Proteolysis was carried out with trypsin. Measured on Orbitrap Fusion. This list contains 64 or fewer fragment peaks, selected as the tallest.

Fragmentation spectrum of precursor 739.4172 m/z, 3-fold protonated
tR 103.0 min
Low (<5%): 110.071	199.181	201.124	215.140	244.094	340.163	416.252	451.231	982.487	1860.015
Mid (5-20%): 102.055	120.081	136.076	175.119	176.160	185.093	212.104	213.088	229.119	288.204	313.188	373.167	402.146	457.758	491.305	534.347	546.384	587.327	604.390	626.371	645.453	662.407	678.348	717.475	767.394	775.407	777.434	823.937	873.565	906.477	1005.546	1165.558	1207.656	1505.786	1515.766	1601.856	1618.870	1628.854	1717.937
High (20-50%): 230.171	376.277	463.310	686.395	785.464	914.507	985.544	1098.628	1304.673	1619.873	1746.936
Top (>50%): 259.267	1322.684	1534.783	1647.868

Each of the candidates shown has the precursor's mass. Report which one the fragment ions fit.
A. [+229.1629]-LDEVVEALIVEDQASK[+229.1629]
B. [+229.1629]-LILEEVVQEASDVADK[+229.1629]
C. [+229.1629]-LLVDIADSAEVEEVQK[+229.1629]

A - [+229.1629]-LDEVVEALIVEDQASK[+229.1629].

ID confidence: high, 99%
Annotation:
376.277  y1
463.310  y2
534.347  y3
662.407  y4
777.434  y5
906.477  y6
1005.546  y7
587.327  b3
686.395  b4
785.464  b5
914.507  b6
985.544  b7
1098.628  b8
102.055  imm. E
230.171  tag ion